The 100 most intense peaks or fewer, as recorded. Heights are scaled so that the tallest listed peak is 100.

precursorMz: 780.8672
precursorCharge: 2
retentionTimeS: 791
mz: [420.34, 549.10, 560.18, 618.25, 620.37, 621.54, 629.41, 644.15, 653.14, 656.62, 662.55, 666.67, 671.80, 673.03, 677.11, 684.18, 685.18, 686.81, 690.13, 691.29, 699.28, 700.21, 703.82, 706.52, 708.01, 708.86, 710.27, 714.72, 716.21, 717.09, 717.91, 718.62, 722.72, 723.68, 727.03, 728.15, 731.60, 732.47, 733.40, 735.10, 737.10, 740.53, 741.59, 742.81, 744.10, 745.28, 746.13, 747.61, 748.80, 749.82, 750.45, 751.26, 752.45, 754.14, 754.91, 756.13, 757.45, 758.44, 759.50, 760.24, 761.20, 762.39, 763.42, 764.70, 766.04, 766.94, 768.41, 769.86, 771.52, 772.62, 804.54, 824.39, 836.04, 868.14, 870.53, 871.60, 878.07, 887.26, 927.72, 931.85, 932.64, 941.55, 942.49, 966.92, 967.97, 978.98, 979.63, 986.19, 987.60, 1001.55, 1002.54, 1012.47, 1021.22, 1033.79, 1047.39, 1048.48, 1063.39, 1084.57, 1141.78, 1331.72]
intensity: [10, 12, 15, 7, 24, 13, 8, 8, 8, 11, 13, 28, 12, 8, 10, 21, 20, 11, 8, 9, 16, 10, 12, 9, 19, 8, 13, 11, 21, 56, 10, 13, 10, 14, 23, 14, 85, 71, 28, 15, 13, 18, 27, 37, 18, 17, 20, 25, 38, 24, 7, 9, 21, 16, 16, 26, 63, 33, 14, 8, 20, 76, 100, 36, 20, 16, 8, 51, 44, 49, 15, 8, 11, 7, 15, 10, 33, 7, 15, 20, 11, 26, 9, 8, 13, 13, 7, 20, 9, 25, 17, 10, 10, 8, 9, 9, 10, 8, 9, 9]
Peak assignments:
420.34  y3 +NMR
620.37  y5 +AE
757.45  y6 +H
870.53  y7 +I
1001.55  y8 +M
1331.72  y11 +TND
717.09  y12^2+ +T
560.18  b5
691.29  b6 +M
804.54  b7 +I
941.55  b8 +H
1012.47  b9 +A
771.52  p-H2O^2+
621.54  y5 M+1
758.44  y6 M+1
871.60  y7 M+1
942.49  b8 M+1
1002.54  y8 M+1
Top candidate: KTTNDMIHAENMR, high
PTMs: none; Elemental formula: C62H105N21O22S2; Monoisotopic mass: 1559.7184 Da; Share of listed intensity explained: 21%; Source protein: Moesin (Msn, O35763); Stretches of unproven order: T3-D5, N11-R13

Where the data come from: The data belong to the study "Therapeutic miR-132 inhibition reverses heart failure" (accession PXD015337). Origin (species): Rattus norvegicus. Conditions of this sample: material: neonatal rat cardiomyocytes, membrane protein fraction. Enzyme: trypsin. Run on Orbitrap Fusion Lumos. Fragment tolerance: 0.5 m/z.